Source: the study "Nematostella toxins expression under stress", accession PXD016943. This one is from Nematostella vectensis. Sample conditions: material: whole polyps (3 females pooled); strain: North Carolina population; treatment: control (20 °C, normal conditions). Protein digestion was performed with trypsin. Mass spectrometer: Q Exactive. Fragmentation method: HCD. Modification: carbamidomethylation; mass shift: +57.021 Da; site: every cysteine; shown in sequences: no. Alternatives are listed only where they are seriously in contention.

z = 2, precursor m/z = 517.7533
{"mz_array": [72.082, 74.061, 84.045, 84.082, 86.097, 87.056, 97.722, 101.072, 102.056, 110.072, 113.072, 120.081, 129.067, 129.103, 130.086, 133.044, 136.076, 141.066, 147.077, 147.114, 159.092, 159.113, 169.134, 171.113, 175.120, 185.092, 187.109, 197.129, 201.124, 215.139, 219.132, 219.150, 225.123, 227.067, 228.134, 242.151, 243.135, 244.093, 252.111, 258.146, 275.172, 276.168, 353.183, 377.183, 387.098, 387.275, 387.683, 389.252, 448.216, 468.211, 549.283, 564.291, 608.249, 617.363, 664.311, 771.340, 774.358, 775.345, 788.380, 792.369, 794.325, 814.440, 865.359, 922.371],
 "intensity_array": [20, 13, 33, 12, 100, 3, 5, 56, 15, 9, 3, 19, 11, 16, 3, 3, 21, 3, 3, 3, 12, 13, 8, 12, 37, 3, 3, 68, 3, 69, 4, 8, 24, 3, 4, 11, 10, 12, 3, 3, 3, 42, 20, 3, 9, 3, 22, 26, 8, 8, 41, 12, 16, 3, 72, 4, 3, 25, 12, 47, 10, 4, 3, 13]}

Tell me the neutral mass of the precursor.
1033.492 Da, from (m/z − 1.00728) × 2.

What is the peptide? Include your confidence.
ELQDCLTR (very high)

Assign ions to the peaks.
  74.06 Imm-T
  84.05 Imm-E-H2O
  86.10 Imm-L/I
  101.07 Imm-Q
  102.06 a1
  133.04 Imm-C(cam)
  175.12 y1
  215.14 a2
  225.12 b2-H2O
  242.15 int. LQ
  243.14 b2
  244.09 int. QD
  276.17 y2
  353.18 b3-H2O
  387.68 y6-H2O++
  389.25 y3
  468.21 b4-H2O
  549.28 y4
  664.31 y5
  774.36 y6-H2O
  775.35 y6-NH3
  792.37 y6

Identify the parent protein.
EF-hand domain-containing protein (NEMVEDRAFT_v1g81972, A7RI54), residues 22 to 29.

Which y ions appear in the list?
y1, y2, y3, y4, y5 and y6.

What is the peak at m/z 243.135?
m/z 243.135 = b2; the first 2 residues (EL), charge 1+.

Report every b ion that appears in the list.
b2.